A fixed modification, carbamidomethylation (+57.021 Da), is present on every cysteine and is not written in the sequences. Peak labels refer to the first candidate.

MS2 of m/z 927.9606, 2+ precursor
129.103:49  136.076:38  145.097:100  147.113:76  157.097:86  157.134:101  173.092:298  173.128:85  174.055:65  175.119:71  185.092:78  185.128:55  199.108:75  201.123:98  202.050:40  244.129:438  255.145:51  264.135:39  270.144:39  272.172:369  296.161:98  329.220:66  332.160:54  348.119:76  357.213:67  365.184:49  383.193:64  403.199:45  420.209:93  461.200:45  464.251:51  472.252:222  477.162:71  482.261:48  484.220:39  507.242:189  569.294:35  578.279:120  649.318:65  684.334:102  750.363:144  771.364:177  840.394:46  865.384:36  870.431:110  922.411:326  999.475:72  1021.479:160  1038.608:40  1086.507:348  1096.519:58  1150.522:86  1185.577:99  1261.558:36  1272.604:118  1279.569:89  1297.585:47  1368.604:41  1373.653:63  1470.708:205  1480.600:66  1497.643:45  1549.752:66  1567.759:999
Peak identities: y_1 +R = 175.119, y_2 +P = 272.172, y_4 +AE = 472.252, y_6 +PD = 684.334, y_7 +S = 771.364, y_8 +V = 870.431, y_9 +E = 999.475, y_10 +S = 1086.507, y_11 +V = 1185.577, y_12 +S = 1272.604, y_13 +T = 1373.653, y_14 +P = 1470.708, y_15 +P = 1567.759, b_2 +SL = 201.123, b_5 +SPP = 482.261, y_2-NH3 = 255.145, y_15-H2O = 1549.752, b_3-H2O = 270.144, b_5-H2O = 464.251, a_2 = 173.128, int(SP-CO) = 157.097, int(SP) = 185.092, int(PT) = 199.108, int(PPT) = 296.161, int(SPPT) = 383.193, int(PPTSVS) = 569.294
Best candidate: SLSPPTSVSEVSPDAEPR
Reliability: 99%
Molecular formula: C78H127N21O31 | Matched intensity: 52% | From protein: Polycomb protein Sfmbt isoform X1 (LOC118265414, A0A2H1VKT3) | Protein's organism: Spodoptera frugiperda | Residues whose order the peaks leave open: S1-L2, P13-D14, A15-E16

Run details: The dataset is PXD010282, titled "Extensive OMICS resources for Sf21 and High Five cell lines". Species in the dataset: Spodoptera frugiperda and Trichoplusia ni. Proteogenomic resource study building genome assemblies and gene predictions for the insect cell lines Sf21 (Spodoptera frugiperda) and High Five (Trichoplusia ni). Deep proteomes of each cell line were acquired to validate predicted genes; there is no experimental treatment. Conditions of this sample: strain: Sf21; material: cells; extract: tryptic peptides, high pH reversed-phase prefractionated; method: MaxQuant Andromeda peak list, HCD FTMS. Protein digestion was performed with trypsin. The peak lists were processed by MaxQuant, which moves fragments of known charge to their 1+ m/z.